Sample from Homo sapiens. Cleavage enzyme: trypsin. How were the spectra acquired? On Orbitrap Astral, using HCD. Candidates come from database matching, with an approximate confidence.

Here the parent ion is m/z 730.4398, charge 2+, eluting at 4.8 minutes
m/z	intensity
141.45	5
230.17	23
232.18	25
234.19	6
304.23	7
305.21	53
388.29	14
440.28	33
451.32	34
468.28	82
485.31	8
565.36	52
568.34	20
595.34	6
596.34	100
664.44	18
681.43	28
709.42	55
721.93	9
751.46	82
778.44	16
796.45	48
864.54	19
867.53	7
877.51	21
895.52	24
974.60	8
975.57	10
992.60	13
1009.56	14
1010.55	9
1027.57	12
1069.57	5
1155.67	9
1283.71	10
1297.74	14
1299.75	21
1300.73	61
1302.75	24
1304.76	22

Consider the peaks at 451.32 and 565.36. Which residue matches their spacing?
The peaks are 114.04 apart, matching asparagine (N) with residue mass 114.04.

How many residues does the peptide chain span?
Number of residues: 7.

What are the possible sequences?
(tmtpro)-YQISVNK(tmtpro) [confident, 99%]

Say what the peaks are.
451.32,y1
565.36,y2
664.44,y3
751.46,y4
864.54,y5
992.60,y6
468.28,b1
596.34,b2
709.42,b3
796.45,b4
895.52,b5
1009.56,b6
974.60,y6-H2O
975.57,y6-NH3
778.44,b4-H2O
877.51,b5-H2O
440.28,a1
568.34,a2
681.43,a3
867.53,a5
721.93,precursor-NH3++
305.21,tag ion

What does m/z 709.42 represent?
The ion b3 gives the peak at m/z 709.42; it corresponds to the first 3 residues (YQI), charge 1+.

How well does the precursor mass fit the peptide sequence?
Theoretical m/z 730.4419; mass error -2.8 ppm.